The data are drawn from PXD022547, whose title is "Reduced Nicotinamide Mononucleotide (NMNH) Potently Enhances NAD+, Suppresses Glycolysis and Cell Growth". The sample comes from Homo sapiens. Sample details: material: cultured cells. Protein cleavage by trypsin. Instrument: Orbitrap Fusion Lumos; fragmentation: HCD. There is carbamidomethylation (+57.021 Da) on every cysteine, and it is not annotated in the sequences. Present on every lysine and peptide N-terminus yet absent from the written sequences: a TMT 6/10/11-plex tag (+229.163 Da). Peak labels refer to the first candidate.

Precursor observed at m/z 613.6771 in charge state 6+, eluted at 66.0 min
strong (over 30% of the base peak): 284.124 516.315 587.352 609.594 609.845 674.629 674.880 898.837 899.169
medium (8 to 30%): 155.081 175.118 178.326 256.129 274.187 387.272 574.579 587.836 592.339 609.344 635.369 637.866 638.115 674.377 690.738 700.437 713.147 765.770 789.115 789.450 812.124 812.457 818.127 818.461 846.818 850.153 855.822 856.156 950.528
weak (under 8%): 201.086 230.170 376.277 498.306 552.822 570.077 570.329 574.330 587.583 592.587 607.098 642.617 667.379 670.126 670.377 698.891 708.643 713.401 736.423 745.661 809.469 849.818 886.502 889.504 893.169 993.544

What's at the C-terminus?
That is arginine (R).

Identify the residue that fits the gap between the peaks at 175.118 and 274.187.
The separation is 99.069, consistent with valine (V) at residue mass 99.068.

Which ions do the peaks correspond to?
175.118 y1, 274.187 y2, 387.272 y3, 516.315 y4, 587.352 y5, 700.437 y6, 886.502 y8, 809.469 b5, 690.738 b12+++, 736.423 b13+++, 789.115 b15+++, 818.127 b16+++, 855.822 b17+++, 898.837 b18+++, 498.306 y4-H2O, 570.329 y5-NH3, 812.457 y7-NH3, 284.124 internal-EPG, 230.170 tag ion, 789.450 b15+++ isotope, 818.461 b16+++ isotope, 856.156 b17+++ isotope, 899.169 b18+++ isotope

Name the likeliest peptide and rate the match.
HITLDKTWKGSDHSASLEPGELAELVR, 99%

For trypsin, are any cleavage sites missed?
Yes: after K6 and K9 (2 in all).

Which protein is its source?
N-acetylneuraminate-9-phosphate synthase (NANS, Q9NR45), residues 238 to 264.

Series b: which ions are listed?
b5, b12, b13, b15, b16, b17 and b18.

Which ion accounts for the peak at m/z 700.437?
The ion y6 accounts for m/z 700.437: the last 6 residues (LAELVR), charge 1+.